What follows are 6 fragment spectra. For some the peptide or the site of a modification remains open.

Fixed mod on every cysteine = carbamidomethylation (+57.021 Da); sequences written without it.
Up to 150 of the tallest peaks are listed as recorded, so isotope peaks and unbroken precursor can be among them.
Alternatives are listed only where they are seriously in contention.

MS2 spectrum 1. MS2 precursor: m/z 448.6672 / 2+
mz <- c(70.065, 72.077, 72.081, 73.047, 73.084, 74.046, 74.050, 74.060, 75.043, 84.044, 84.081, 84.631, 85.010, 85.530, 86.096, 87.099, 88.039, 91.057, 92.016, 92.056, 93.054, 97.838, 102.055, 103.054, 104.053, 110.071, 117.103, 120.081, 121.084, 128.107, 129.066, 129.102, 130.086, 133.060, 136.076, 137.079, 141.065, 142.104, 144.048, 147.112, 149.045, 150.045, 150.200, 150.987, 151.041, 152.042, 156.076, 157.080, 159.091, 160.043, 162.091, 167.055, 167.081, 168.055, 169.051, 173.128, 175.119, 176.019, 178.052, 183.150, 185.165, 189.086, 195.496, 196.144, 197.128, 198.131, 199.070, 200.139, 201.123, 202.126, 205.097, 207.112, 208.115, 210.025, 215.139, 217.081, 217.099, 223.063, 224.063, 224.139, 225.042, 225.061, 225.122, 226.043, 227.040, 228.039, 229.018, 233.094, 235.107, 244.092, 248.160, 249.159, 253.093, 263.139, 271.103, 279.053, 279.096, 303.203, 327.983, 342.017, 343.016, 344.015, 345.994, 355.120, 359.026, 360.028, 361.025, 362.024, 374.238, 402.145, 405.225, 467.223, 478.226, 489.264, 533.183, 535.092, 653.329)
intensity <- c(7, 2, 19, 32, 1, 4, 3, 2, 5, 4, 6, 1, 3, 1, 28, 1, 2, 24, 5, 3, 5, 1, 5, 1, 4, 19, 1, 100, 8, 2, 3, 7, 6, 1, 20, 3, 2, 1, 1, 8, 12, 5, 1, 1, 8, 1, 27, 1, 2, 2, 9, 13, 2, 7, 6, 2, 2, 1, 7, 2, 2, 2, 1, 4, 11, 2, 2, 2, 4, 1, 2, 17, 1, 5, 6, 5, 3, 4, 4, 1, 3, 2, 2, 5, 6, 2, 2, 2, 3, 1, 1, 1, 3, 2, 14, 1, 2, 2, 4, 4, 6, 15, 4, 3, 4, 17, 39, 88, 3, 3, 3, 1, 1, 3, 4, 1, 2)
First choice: FSEMMDH (60%)
Ions assigned: [(120.081, "Imm-F"), (156.076, "y1"), (110.071, "Imm-H"), (207.112, "a2"), (271.103, "y2"), (121.084, "Imm-F M+1"), (102.055, "Imm-E"), (84.044, "Imm-E-H2O"), (104.053, "Imm-M"), (533.183, "y4"), (253.093, "y2-H2O"), (402.145, "y3"), (217.099, "b2-H2O"), (235.107, "b2"), (88.039, "Imm-D"), (157.080, "y1 M+1"), (208.115, "a2 M+1")]

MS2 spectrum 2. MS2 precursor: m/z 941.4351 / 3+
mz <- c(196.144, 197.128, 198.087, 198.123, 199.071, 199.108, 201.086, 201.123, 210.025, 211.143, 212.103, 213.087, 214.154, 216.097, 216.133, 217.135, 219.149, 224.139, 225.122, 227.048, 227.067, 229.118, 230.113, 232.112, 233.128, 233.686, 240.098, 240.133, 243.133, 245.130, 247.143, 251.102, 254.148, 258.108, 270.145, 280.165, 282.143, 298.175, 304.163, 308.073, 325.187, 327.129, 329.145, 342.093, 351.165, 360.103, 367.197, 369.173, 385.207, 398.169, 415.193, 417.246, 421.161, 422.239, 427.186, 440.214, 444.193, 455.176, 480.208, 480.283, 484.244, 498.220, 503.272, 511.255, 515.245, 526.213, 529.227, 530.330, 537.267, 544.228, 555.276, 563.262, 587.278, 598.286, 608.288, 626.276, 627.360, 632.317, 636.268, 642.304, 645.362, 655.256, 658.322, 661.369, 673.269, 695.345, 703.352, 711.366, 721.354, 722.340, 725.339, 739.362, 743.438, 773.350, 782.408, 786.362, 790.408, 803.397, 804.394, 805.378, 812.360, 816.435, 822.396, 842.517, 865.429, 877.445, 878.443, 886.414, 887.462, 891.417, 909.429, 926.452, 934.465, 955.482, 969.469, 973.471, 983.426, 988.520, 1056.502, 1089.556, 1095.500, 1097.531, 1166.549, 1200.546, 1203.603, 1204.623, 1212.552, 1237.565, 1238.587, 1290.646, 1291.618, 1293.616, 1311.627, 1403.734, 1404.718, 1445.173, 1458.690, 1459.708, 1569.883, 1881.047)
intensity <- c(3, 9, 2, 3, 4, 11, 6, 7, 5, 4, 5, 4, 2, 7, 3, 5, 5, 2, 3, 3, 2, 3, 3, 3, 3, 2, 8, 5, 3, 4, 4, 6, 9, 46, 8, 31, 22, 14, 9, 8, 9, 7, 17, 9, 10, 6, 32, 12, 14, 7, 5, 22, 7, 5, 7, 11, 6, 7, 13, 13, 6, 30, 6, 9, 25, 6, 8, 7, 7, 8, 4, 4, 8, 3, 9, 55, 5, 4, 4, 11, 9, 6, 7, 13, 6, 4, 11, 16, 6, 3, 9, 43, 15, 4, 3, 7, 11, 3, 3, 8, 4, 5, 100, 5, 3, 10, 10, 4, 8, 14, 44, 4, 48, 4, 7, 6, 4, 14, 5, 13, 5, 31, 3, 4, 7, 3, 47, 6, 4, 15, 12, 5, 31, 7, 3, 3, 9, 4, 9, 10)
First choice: EDDLAELASQQYFVDYGSEMILER selected as M+1 (99%)
Stretches of unproven order: E1-D3, L4-A5, A8-Q11, E23-R24
Ions assigned: [(934.465, "y8"), (1212.552, "y10"), (1097.531, "y9"), (1311.627, "y11"), (417.246, "y3"), (385.207, "AELA internal"), (661.369, "y5"), (790.408, "y6"), (878.443, "y7 M+1"), (877.445, "y7"), (342.093, "b3-H2O"), (304.163, "y2"), (1458.690, "y12"), (544.228, "b5"), (530.330, "y4"), (455.176, "b4-H2O"), (786.362, "b7"), (655.256, "b6-H2O"), (360.103, "b3"), (526.213, "b5-H2O"), (673.269, "b6"), (415.193, "ASQQ internal"), (1293.616, "y11-H2O"), (1200.546, "b11"), (1166.549, "y20-NH3++"), (227.067, "b2-H2O")]

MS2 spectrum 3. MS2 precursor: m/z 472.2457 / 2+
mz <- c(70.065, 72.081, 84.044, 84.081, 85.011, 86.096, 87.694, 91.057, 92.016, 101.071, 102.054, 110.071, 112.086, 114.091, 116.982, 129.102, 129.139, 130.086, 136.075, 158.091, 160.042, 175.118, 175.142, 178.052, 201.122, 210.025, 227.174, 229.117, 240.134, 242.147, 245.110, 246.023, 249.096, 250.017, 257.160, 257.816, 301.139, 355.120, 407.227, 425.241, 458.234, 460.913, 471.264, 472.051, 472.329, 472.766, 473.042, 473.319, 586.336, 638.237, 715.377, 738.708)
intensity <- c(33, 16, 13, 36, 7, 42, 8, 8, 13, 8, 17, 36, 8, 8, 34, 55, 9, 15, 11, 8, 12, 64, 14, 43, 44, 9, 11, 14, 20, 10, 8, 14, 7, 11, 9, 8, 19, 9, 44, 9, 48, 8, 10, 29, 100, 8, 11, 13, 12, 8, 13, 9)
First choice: DLEKPGER (95%)
Error: -0.2 ppm | Stretches of unproven order: D1-L2, P5-E7
Ions assigned: [(175.118, "y1"), (458.234, "y4"), (201.122, "a2"), (86.096, "Imm-L/I"), (84.081, "Imm-K-NH3"), (70.065, "Imm-P"), (102.054, "Imm-E"), (229.117, "b2"), (715.377, "y6"), (84.044, "Imm-E-H2O"), (586.336, "y5"), (112.086, "Imm-R-NH3"), (158.091, "y1-NH3")]

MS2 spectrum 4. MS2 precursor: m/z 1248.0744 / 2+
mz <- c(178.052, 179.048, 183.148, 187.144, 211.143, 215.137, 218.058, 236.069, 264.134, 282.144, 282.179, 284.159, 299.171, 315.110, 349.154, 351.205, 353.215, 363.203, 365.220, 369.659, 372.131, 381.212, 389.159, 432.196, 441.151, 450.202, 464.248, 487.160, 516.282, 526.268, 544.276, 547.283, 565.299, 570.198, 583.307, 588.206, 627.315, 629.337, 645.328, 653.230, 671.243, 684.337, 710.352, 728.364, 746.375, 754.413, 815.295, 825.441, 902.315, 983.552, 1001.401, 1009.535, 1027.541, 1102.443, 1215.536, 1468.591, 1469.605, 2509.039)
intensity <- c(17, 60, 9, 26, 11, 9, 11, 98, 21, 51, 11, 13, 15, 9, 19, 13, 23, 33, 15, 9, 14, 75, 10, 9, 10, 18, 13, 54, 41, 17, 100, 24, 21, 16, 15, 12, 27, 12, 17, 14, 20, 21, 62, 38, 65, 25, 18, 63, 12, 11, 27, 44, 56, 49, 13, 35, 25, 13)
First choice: TTPPSVYPLAPGCGDTTGSSVTLGC (90%)
Error: -0.5 ppm | Stretches of unproven order: T1-V6, P8-A10, P11-V21
Ions assigned: [(544.276, "PPSVY internal"), (236.069, "y2"), (381.212, "PPSV internal"), (746.375, "b7"), (179.048, "y1"), (1027.541, "b10"), (487.160, "PGCGD internal"), (282.144, "b3-H2O"), (1009.535, "b10-H2O"), (728.364, "b7-H2O"), (1468.591, "y15"), (1469.605, "y15 M+1"), (565.299, "b6-H2O"), (349.154, "y3"), (450.202, "y4"), (583.307, "b6"), (372.131, "PGCG internal"), (284.159, "PSV internal"), (588.206, "PGCGDT internal"), (282.179, "PLA internal"), (218.058, "y2-H2O"), (315.110, "PGC internal"), (432.196, "y4-H2O")]

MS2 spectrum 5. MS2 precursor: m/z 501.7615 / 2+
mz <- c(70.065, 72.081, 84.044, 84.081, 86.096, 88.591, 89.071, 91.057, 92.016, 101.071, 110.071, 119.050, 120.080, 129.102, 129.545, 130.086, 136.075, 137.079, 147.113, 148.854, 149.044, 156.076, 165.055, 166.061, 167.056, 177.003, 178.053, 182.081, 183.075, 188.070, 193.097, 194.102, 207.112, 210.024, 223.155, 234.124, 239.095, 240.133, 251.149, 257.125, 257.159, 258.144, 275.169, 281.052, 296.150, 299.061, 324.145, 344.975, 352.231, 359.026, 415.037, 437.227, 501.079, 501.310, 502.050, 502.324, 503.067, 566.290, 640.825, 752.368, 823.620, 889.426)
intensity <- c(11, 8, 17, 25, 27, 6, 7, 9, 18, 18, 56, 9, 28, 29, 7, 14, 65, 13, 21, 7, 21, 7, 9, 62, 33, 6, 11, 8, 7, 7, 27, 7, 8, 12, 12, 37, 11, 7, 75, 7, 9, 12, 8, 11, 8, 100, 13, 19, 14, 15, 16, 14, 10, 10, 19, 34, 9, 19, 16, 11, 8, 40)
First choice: LHWYQQK (98%)
Error: +0.1 ppm | Stretches of unproven order: Y4-Q5
Ions assigned: [(251.149, "b2"), (136.075, "Imm-Y"), (110.071, "Imm-H"), (889.426, "y6"), (129.102, "y1-H2O"), (86.096, "Imm-L/I"), (84.081, "Imm-K-NH3"), (147.113, "y1"), (566.290, "y4"), (101.071, "Imm-Q"), (84.044, "Imm-Q-NH3"), (130.086, "y1-NH3"), (437.227, "b3"), (137.079, "Imm-Y M+1"), (223.155, "a2"), (258.144, "y2-NH3"), (752.368, "y5"), (257.159, "y2-H2O"), (275.169, "y2")]

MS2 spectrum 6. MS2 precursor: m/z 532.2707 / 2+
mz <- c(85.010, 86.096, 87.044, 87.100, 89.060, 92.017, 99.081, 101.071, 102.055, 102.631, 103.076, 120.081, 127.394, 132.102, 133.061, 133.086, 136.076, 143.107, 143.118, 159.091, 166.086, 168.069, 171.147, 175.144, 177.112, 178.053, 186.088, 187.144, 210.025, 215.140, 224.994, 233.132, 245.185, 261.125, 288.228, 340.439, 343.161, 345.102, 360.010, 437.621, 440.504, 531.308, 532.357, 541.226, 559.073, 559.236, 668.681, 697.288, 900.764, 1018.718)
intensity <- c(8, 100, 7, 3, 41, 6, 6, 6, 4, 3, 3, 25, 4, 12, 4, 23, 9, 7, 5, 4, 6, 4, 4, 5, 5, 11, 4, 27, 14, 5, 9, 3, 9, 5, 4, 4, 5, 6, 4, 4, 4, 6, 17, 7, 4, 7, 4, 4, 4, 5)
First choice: TLDNDIM(+15.99)LI (65%)
Ions assigned: [(86.096, "Imm-L/I"), (187.144, "a2"), (132.102, "y1"), (245.185, "y2"), (559.236, "b5"), (541.226, "b5-H2O"), (345.102, "DND internal"), (215.140, "b2"), (343.161, "LDN internal"), (87.100, "Imm-L/I M+1")]

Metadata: The material is from Mus musculus. Proteolysis: trypsin. The data come from Q Exactive HF. Fragments with a clear isotope pattern were recalculated as singly charged ions.